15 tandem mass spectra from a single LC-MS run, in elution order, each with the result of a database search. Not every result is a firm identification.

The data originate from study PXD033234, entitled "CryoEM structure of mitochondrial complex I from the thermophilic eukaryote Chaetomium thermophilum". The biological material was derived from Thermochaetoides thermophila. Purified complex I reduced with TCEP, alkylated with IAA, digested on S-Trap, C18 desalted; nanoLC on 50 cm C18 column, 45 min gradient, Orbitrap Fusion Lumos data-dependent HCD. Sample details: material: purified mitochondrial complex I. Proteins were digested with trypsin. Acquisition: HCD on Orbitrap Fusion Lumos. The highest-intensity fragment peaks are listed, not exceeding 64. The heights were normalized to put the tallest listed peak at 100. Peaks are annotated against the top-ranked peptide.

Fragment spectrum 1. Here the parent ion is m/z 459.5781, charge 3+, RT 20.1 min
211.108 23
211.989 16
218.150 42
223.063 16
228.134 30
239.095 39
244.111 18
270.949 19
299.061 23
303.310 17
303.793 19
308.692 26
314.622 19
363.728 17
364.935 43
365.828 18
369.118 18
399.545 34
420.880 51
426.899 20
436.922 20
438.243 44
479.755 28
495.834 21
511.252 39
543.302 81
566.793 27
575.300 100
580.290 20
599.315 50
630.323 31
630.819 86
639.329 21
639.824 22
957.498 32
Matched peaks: y2+ +AK = 218.150, y5++ +LRE = 308.692, y8++ +M[Oxidation]EE = 511.252, y9++ +K = 575.300, y10++ +Q = 639.329, b2+ +VQ = 228.134, b9++ = 580.290, y8-CH4SO+ = 957.498, y9-CH4SO++ = 543.302, y10-H2O++ = 630.323, y10-NH3++ = 630.819, b2-NH3+ = 211.108, precursor-CH4SO+++ = 438.243
Peptide matches:
* VQKM[Oxidation]EELREAK	high
Share of listed intensity explained: 51%
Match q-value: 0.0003
Measured neutral mass: 1375.712 Da

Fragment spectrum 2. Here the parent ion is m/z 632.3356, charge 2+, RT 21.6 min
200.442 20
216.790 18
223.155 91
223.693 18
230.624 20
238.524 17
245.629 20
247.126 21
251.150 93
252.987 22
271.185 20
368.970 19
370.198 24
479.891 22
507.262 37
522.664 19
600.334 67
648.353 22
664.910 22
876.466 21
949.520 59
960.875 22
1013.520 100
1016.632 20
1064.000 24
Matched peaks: y5+ = 648.353, y7+ +ID = 876.466, y8+ +H = 1013.520, y8++ = 507.262, b2+ +HI = 251.150, y8-CH4SO+ = 949.520, b3-H2O+ = 370.198, a2+ = 223.155, precursor-CH4SO++ = 600.334
Peptide matches:
* HIHIDRPTM[Oxidation]K	fairly high
Share of listed intensity explained: 61%
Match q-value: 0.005
Measured neutral mass: 1262.657 Da

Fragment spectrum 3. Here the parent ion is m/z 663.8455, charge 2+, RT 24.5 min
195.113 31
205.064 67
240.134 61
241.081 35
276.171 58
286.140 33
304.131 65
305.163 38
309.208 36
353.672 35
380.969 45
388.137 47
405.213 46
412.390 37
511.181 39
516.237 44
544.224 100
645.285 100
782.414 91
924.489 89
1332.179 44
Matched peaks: y8+ = 782.414, y10+ +AA = 924.489, b2+ +GM[Oxidation] = 205.064, b3+ +V = 304.131, b3-CH4SO+ = 240.134
Peptide matches:
* GM[Oxidation]VVAAPGSVSAHK	fairly high
Share of listed intensity explained: 33%
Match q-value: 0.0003
Measured neutral mass: 1325.676 Da

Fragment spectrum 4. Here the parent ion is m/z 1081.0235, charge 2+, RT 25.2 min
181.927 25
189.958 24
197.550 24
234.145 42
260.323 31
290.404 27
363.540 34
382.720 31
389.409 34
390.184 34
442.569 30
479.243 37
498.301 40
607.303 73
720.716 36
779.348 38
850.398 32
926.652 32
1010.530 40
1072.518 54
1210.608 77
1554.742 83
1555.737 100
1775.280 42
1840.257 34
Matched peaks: y2+ +SK = 234.145, y5+ +GST = 479.243, y7+ +AG = 607.303, y9+ +GD = 779.348, y10+ +A = 850.398, b4+ = 498.301, b9+ = 1010.530, b11+ +AE = 1210.608, b15+ = 1554.742, precursor-NH3++ = 1072.518, b15+ M+1 = 1555.737
Peptide matches:
* VRELPASQEAETAGDAGGSTSK	fairly high
Share of listed intensity explained: 59%
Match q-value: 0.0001
Measured neutral mass: 2160.032 Da

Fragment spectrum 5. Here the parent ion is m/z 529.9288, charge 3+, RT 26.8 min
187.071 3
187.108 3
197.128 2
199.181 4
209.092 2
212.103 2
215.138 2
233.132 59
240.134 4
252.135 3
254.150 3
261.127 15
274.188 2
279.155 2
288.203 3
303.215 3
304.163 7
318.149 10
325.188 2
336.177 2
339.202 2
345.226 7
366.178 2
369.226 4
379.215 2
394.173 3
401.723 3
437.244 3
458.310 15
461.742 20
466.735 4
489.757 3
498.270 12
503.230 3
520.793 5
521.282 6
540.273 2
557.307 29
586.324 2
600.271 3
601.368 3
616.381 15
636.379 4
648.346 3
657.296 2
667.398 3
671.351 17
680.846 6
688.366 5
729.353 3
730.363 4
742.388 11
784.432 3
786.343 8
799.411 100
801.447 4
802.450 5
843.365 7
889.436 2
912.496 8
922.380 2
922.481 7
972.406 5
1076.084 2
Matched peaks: y2+ +LR = 288.203, y4+ +GL = 458.310, y6+ +SA = 616.381, y8+ +GE = 802.450, y8++ = 401.723, y14++ = 730.363, b6+ = 600.271, b7+ +G = 657.296, b8+ +E = 786.343, b9+ +G = 843.365, b10+ +E = 972.406, y8-H2O+ = 784.432
Peptide matches:
* GAAREDGEGESAGLLR	fairly high
Share of listed intensity explained: 15%
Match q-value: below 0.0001
Measured neutral mass: 1586.765 Da
Further peaks fit a co-eluting peptide: M[Oxidation]IGANPDAVR [z=2] - b2+ = 261.127, y2+ = 274.188, b3+ = 318.149, y3+ = 345.226, b5+ = 503.230, y5+ = 557.307, y6+ = 671.351, y7+ = 742.388, y8+ = 799.411, y9+ = 912.496

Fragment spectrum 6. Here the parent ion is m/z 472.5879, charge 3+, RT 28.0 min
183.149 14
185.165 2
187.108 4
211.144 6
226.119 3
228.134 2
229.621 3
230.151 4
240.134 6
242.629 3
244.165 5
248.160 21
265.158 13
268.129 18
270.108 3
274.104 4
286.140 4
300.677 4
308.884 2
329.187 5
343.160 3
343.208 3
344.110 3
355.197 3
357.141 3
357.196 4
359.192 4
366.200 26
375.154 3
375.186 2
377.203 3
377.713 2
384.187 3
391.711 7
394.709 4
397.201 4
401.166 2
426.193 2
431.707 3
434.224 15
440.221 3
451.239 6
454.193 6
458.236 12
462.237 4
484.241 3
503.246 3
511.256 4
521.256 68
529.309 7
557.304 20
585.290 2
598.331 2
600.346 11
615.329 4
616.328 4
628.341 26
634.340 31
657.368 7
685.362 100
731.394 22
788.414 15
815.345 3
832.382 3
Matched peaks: y2+ +TK = 248.160, y3+ +E = 377.203, y4+ +G = 434.224, y5+ +S = 521.256, y6+ +L = 634.340, y7+ +P = 731.394, y7++ = 366.200, y8+ +G = 788.414, y8++ = 394.709, y12++ = 615.329, b2+ +SV = 187.108, b3+ +R = 343.208, b4+ +D = 458.236, b4++ = 229.621, b5+ +V = 557.304, b6+ +A = 628.341, b7+ +G = 685.362, b8++ +P = 391.711, y2-H2O+ = 230.151, y3-H2O+ = 359.192, y5-H2O+ = 503.246, y6-H2O+ = 616.328, y7-H2O++ = 357.196, b4-H2O+ = 440.221, a5+ = 529.309, a6+ = 600.346, a7+ = 657.368, int(PL-CO) = 183.149, int(PL) = 211.144, int(AGP) = 226.119, int(VAG) = 228.134, int(SGE) = 274.104, int(DVA) = 286.140, int(DVAG) = 343.160, int(GPLS) = 355.197, int(SGET) = 375.154, int(PLSGE) = 484.241, int(PLSGET) = 585.290
Peptide matches:
* SVRDVAGPLSGETK	high
Share of listed intensity explained: 80%
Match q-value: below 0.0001
Measured neutral mass: 1414.742 Da

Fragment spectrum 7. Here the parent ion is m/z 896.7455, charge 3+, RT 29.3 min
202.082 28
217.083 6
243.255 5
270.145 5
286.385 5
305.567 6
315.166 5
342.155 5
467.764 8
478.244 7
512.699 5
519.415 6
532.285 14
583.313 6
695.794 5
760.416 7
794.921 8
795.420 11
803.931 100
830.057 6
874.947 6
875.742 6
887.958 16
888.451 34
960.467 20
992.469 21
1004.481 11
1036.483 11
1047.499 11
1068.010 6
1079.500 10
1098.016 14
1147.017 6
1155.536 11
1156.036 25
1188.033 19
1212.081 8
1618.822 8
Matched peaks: y4+ = 478.244, y16++ = 992.469, y18++ +SS = 1079.500, b2+ +SN = 202.082, b3+ +L = 315.166, y16-CH4SO++ = 960.467, y18-CH4SO++ = 1047.499
Peptide matches:
* SNLDTSSPEYKENERLM[Oxidation]AETMAR	low
Measured neutral mass: 2687.215 Da

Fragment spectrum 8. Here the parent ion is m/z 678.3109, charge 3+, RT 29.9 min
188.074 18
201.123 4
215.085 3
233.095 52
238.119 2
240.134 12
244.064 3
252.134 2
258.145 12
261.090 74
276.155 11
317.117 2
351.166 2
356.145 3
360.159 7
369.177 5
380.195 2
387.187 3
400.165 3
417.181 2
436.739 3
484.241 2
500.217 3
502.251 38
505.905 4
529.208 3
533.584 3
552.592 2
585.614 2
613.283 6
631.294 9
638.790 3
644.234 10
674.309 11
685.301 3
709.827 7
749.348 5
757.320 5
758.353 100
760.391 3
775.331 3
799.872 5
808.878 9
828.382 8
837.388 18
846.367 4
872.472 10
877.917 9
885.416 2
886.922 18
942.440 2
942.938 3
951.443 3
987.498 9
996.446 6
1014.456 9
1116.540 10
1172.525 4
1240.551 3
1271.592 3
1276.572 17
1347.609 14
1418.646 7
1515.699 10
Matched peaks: y2+ +EK = 276.155, y4+ +PE = 502.251, y5+ +E = 631.294, y6++ +K = 380.195, y7+ +I = 872.472, y7++ = 436.739, y8+ +D = 987.498, y9+ +E = 1116.540, y10+ +C[Carbamidomethyl] = 1276.572, y10++ = 638.790, y11+ +A = 1347.609, y11++ = 674.309, y12+ +A = 1418.646, y12++ = 709.827, y13+ +P = 1515.699, y13++ = 758.353, y14++ +T = 808.878, y15++ +G = 837.388, y16++ +V = 886.922, y17++ +E = 951.443, b2+ +ME = 261.090, b3+ +V = 360.159, b4+ +G = 417.181, y2-H2O+ = 258.145, y3-H2O+ = 387.187, y4-H2O+ = 484.241, y5-H2O+ = 613.283, y13-H2O++ = 749.348, y14-H2O++ = 799.872, y15-H2O++ = 828.382, y16-H2O++ = 877.917, y17-H2O++ = 942.440, y17-NH3++ = 942.938, b5-H2O+ = 500.217, a2+ = 233.095, int(PAA) = 240.134, int(EPE) = 356.145, int(PAAC[Carbamidomethyl]) = 400.165, int(PAAC[Carbamidomethyl]E) = 529.208, int(PAAC[Carbamidomethyl]ED) = 644.234
Peptide matches:
* MEVGTPAAC[Carbamidomethyl]EDIKEPEEK	high
Share of listed intensity explained: 84%
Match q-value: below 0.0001
Measured neutral mass: 2031.911 Da

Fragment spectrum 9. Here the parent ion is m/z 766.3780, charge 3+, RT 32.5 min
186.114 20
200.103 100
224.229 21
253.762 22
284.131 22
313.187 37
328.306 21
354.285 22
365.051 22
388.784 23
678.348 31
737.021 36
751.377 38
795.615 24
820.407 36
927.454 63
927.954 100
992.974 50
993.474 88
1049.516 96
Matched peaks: y12++ = 751.377, y15++ +SQH = 927.454, y16++ +M = 992.974, y17++ +L = 1049.516, b2+ +AQ = 200.103, b3+ +L = 313.187, y11-NH3++ = 678.348, y15++ M+1 = 927.954, y16++ M+1 = 993.474
Peptide matches:
* AQLMSQHEIIDRDDEVIER	low
Measured neutral mass: 2296.112 Da

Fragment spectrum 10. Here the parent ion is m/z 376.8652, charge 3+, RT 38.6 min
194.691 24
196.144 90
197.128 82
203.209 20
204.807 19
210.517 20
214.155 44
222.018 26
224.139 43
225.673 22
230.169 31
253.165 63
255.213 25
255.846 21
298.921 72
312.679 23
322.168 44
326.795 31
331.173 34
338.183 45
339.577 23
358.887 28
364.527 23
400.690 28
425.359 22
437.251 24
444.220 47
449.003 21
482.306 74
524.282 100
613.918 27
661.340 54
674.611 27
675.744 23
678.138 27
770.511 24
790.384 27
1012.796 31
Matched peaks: y2+ +YR = 338.183, y3+ +V = 437.251, y4+ +S = 524.282, y5+ +H = 661.340, y5++ = 331.173, y6+ +E = 790.384, y7++ +P = 444.220, y5-H2O++ = 322.168, b2-H2O+ = 224.139, a2+ = 214.155
Peptide matches:
* QIPEHSVYR	high
Share of listed intensity explained: 33%
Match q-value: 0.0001
Measured neutral mass: 1127.574 Da

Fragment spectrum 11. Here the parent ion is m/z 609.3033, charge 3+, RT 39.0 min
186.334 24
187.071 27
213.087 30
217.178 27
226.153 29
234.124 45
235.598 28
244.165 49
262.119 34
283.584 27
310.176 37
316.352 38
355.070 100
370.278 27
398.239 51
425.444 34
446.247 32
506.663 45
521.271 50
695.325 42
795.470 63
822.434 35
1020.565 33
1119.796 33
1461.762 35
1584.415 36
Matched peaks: y2+ +YK = 310.176, y4+ +PN = 521.271, y7+ +TLS = 822.434, b2+ +NF = 262.119, a2+ = 234.124
Peptide matches:
* NFQTAAEIETLSPNYK	fairly high
Share of listed intensity explained: 20%
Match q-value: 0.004
Measured neutral mass: 1824.888 Da

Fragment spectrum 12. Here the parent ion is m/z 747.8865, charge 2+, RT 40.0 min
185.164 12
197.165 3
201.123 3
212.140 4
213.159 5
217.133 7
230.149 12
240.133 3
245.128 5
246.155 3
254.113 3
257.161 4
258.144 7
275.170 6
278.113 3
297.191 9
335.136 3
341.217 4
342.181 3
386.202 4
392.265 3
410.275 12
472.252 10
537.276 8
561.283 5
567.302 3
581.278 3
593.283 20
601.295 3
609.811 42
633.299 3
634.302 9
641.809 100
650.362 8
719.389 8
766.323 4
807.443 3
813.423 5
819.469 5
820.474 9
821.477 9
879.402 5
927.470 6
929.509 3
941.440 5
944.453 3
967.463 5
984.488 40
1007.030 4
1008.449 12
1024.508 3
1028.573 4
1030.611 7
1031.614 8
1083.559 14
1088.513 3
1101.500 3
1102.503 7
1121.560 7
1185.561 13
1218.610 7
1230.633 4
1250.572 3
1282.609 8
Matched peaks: y2+ +QK = 275.170, y7+ = 941.440, y8+ +F = 1088.513, y9+ +P = 1185.561, y9++ = 593.283, y10+ +P = 1282.609, y10++ = 641.809, b2+ +IV = 213.159, y2-H2O+ = 257.161, y2-NH3+ = 258.144, y3-H2O+ = 386.202, y8-CH4SO+ = 1024.508, y9-CH4SO+ = 1121.560, y9-CH4SO++ = 561.283, y10-CH4SO+ = 1218.610, y10-CH4SO++ = 609.811, y10-NH3++ = 633.299, b7-H2O+ = 813.423, a2+ = 185.164, int(PPF) = 342.181, int(PPFYNM[Oxidation]) = 766.323
Peptide matches:
* IVPPFYNM[Oxidation]IEQK	fairly high
Share of listed intensity explained: 49%
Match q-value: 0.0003
Measured neutral mass: 1493.758 Da
Further peaks fit a co-eluting peptide: TKPAKLPSSTFVGNYLQSFR [z=3] - b2+ = 230.149, y4+ = 537.276, y5+ = 650.362, y7+ = 927.470, y8+ = 984.488, y9+ = 1083.559

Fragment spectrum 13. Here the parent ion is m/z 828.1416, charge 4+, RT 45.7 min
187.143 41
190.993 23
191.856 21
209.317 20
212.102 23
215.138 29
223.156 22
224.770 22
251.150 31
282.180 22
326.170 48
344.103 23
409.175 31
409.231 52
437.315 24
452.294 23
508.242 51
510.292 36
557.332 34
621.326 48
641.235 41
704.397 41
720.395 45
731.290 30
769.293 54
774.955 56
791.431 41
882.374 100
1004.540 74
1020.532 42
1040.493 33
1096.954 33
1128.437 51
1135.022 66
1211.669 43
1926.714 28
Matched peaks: y3+ +M[Oxidation]DK = 409.175, y4+ +V = 508.242, y5+ +I = 621.326, y6+ +V = 720.395, y7+ +A = 791.431, y10+ +GTA = 1020.532, b2+ +HI = 251.150, b5+ +C[Carbamidomethyl]DD = 641.235, b6+ +Q = 769.293, b7+ +L = 882.374, b9+ +MD = 1128.437, b12++ +FDA = 731.290, y5-CH4SO+ = 557.332, a2+ = 223.156
Peptide matches:
* HIC[Carbamidomethyl]DDQLMDFDALKDSQSGLGTAAVIVM[Oxidation]DK	fairly high
Share of listed intensity explained: 44%
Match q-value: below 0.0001
Measured neutral mass: 3308.537 Da

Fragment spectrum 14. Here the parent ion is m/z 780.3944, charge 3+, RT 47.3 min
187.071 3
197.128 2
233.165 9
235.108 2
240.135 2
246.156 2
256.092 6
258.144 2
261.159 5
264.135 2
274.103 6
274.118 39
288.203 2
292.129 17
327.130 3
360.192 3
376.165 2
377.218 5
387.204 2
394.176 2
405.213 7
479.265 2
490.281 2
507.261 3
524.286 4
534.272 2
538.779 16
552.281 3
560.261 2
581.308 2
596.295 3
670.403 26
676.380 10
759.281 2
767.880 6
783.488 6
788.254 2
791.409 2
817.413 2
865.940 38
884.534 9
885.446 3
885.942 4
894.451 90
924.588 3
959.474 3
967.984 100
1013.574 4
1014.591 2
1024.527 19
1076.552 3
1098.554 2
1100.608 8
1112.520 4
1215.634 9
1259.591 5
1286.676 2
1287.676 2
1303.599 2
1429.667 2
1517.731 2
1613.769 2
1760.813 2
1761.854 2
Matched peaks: y2+ +AR = 246.156, y4+ +ML = 490.281, y6+ +SV = 676.380, y7+ +D = 791.409, y9+ +RE = 1076.552, y9++ = 538.779, y10++ +D = 596.295, y13++ +TLE = 767.880, y14++ +V = 817.413, y15++ +P = 865.940, y16++ +G = 894.451, y17++ +F = 967.984, y18++ +L = 1024.527, b3+ +GSF = 292.129, b4+ +L = 405.213, b5+ +F = 552.281, y11-NH3+ = 1303.599, y13-NH3+ = 1517.731, y16-H2O++ = 885.446, y16-NH3++ = 885.942, y17-NH3++ = 959.474, b3-H2O+ = 274.118, b4-H2O+ = 387.204, b5-H2O+ = 534.272, a3+ = 264.135, a4+ = 377.218, a5+ = 524.286, int(PV) = 197.128, int(FL-CO) = 233.165, int(SF) = 235.108, int(FL) = 261.159
Peptide matches:
* GSFLFGPVTLEDREDSVMLAR	high
Share of listed intensity explained: 76%
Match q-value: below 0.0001
Measured neutral mass: 2338.161 Da

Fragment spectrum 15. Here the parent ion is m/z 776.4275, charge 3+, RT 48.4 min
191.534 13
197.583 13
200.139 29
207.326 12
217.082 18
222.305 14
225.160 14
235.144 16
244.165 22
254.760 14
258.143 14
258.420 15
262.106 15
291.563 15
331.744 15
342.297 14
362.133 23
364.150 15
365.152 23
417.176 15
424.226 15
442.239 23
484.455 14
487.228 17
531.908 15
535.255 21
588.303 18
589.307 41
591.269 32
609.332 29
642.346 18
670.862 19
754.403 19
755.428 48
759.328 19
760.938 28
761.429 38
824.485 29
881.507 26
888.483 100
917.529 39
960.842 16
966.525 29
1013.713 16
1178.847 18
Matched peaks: y8+ = 888.483, b6+ = 642.346, b7+ +I = 755.428, b9+ +PN = 966.525, b12++ +FQV = 670.862, y8-CH4SO+ = 824.485, int(PNFQ) = 487.228
Peptide matches:
* DGKIEVIPNFQVVPGDIVIM[Oxidation]K	fairly high
Share of listed intensity explained: 26%
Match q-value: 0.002
Measured neutral mass: 2326.261 Da